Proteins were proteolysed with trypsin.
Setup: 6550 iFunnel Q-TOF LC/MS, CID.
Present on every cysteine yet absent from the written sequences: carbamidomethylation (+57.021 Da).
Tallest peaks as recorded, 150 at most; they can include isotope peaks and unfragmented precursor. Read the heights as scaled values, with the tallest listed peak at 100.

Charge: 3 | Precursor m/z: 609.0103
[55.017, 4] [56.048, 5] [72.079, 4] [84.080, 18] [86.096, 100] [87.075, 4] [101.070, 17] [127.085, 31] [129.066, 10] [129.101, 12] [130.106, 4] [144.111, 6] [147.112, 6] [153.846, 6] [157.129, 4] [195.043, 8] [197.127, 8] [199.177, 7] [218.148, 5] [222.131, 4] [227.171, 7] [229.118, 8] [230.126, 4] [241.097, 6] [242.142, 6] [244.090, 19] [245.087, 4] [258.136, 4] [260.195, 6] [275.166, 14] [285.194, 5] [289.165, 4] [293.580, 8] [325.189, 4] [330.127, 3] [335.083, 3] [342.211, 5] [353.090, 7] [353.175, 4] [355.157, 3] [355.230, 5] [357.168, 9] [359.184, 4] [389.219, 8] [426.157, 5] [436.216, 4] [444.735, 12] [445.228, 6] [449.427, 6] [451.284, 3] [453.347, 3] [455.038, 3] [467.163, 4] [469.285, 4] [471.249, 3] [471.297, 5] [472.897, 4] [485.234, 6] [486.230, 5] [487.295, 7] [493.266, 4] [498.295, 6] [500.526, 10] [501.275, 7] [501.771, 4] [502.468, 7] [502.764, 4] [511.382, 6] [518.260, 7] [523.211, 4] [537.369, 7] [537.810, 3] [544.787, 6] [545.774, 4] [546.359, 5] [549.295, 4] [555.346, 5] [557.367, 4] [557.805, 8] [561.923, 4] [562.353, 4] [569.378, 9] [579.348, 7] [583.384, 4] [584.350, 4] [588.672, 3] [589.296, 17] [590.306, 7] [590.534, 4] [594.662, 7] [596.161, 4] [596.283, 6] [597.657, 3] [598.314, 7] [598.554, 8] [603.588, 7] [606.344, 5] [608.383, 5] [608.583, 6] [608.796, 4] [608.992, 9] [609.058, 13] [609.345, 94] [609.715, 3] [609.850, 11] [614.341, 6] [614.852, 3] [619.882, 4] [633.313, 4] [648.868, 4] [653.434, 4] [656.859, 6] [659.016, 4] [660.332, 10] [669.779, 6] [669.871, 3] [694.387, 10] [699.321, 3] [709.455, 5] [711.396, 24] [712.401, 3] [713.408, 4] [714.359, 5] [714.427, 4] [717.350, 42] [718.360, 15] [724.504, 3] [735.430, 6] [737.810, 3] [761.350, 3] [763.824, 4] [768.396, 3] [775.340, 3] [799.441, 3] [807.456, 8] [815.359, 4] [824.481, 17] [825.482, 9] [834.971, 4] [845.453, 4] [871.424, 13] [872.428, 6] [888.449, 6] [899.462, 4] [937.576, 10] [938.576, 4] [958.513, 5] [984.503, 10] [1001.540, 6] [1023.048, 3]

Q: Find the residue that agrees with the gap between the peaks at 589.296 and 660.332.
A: The residue matching the gap of 71.036 is alanine (A), residue mass 71.037.

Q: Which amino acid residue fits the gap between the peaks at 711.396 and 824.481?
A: Spacing 113.085 -> leucine or isoleucine (L/I), residue mass 113.084.

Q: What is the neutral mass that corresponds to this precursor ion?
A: The m/z less the proton mass (1.00728), all multiplied by 3, is 1824.009 Da.

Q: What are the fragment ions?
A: 86.096 [immonium L/I], 717.350 [y8], 711.396 [b6], 84.080 [immonium K-NH3], 589.296 [y6], 101.070 [immonium Q], 824.481 [b7], 718.360 [y8 13C], 275.166 [y3], 871.424 [y9-NH3], 129.101 [y1-H2O], 444.735 [y9(2+)], 694.387 [b6-NH3], 660.332 [y7], 129.066 [internal GA], 984.503 [y10-NH3], 937.576 [b8], 825.482 [b7 13C], 229.118 [b2], 807.456 [b7-NH3], 557.805 [y11(2+)], 389.219 [y4], 501.275 [y10(2+)], 598.314 [b5], 518.260 [y5], 485.234 [internal DQLQ], 147.112 [y1], 872.428 [y9-NH3 13C], 1001.540 [y10], 888.449 [y9], 218.148 [y2], 342.211 [internal LK[Carbamyl]G], 938.576 [b8 13C], 436.216 [y9-NH3(2+)], 549.295 [y11-NH3(2+)], 359.184 [y8(2+)], 712.401 [b6 13C], 669.871 [y13-NH3(2+)]

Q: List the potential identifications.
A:
  LDQLQLLLK[Carbamyl]GAAENGAK (confidence 90%)

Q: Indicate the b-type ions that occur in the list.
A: b2, b5, b6, b7 and b8.